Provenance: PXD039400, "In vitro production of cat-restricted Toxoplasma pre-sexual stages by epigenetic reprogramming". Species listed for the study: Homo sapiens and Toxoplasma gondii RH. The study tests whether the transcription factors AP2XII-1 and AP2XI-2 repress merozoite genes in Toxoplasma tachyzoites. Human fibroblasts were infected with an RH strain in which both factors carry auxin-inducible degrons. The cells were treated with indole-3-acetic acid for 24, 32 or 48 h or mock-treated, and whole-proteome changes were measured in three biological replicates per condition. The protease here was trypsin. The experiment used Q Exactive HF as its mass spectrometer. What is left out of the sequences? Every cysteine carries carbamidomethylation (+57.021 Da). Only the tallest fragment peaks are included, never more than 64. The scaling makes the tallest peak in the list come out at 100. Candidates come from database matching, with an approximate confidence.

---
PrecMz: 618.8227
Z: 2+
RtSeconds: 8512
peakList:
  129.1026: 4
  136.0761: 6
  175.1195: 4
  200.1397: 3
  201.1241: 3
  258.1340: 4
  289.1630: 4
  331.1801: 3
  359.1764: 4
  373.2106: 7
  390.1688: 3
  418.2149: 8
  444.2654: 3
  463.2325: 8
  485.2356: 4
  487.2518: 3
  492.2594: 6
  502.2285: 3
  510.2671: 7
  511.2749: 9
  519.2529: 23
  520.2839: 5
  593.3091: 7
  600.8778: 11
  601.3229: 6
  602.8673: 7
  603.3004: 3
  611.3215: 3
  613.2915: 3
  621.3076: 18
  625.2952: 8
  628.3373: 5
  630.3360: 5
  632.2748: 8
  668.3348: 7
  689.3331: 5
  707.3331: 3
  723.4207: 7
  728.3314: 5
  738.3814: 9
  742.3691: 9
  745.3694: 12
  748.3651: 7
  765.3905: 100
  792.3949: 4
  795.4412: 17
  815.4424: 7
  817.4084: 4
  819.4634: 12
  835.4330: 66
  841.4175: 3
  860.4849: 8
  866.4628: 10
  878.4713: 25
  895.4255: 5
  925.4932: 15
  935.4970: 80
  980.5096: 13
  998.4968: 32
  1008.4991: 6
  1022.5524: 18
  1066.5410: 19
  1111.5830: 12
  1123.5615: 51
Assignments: 175.1195 -> y1 +R | 289.1630 -> y2 +N | 519.2529 -> y4 +TE | 765.3905 -> y6 +FV | 878.4713 -> y7 +L | 935.4970 -> y8 +G | 1066.5410 -> y9 +M | 1123.5615 -> y10 +G | 359.1764 -> b4 | 502.2285 -> y4-NH3 | 748.3651 -> y6-NH3 | 601.3229 -> b6-H2O | 331.1801 -> a4 | 201.1241 -> int(VT)
Possible identities:
  LGMGLFVTENR (90%)
PTMs: none; Chemical formula: C54H89N15O16S; Theoretical neutral mass: 1235.6332 Da; Mass error: -1.9 ppm; Share of listed intensity explained: 42%; Bonds covered: 8 of 10; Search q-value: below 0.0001; Species: Toxoplasma gondii; Observed mass: 1235.631 Da
Likely also present: NLQEM[+15.9949]ILYPIDHPEK (3+), giving 373.2106 -> y3 | 485.2356 -> b4 | 510.2671 -> y4 | 625.2952 -> y5 | 632.2748 -> b5 | 738.3814 -> y6 | 835.4330 -> y7 | 998.4968 -> y8 | 1111.5830 -> y9